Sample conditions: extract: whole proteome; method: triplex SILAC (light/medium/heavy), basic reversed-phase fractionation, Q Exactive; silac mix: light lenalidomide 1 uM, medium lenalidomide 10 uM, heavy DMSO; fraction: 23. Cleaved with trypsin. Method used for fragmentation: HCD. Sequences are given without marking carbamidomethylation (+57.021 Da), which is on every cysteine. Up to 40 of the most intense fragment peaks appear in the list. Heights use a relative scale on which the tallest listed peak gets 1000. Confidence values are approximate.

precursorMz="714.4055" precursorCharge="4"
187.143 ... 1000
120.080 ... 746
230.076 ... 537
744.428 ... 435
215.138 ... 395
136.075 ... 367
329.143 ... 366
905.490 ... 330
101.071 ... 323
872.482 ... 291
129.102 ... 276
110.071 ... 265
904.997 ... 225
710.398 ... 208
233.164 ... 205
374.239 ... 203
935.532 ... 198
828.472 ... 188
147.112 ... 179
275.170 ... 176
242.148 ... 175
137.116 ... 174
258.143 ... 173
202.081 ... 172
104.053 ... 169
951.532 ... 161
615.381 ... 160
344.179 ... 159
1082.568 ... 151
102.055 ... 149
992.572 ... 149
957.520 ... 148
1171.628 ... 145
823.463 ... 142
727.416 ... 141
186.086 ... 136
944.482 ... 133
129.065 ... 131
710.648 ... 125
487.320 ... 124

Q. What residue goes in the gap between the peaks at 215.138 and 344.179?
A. Here the gap is 129.041, a match for glutamate (E) with its residue mass of 129.043.

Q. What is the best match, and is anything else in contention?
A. TLELKDKLTTADKLLGELQEQIVQK, 0.99

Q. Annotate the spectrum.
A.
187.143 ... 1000 [a2+]
120.080 ... 746 [?]
230.076 ... 537 [?]
744.428 ... 435 [y6+]
215.138 ... 395 [b2+]
136.075 ... 367 [?]
329.143 ... 366 [?]
905.490 ... 330 [?]
101.071 ... 323 [imm. Q]
872.482 ... 291 [y7+]
129.102 ... 276 [y1-H2O+]
110.071 ... 265 [?]
904.997 ... 225 [?]
710.398 ... 208 [?]
233.164 ... 205 [?]
374.239 ... 203 [y3+]
935.532 ... 198 [b17++]
828.472 ... 188 [b7+]
147.112 ... 179 [y1+]
275.170 ... 176 [y2+]
242.148 ... 175 [internal-LQ]
137.116 ... 174 [?]
258.143 ... 173 [y2-NH3+]
202.081 ... 172 [?]
104.053 ... 169 [?]
951.532 ... 161 [?]
615.381 ... 160 [y5+]
344.179 ... 159 [b3+]
1082.568 ... 151 [?]
102.055 ... 149 [imm. E]
992.572 ... 149 [?]
957.520 ... 148 [y17++]
1171.628 ... 145 [y10+]
823.463 ... 142 [?]
727.416 ... 141 [?]
186.086 ... 136 [?]
944.482 ... 133 [?]
129.065 ... 131 [?]
710.648 ... 125 [?]
487.320 ... 124 [y4+]

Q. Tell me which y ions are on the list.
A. y1, y2, y3, y4, y5, y6, y7, y10 and y17.

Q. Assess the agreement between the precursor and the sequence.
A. Error -4.7 ppm vs. calculated m/z 714.4088.

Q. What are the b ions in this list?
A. b2, b3, b7 and b17.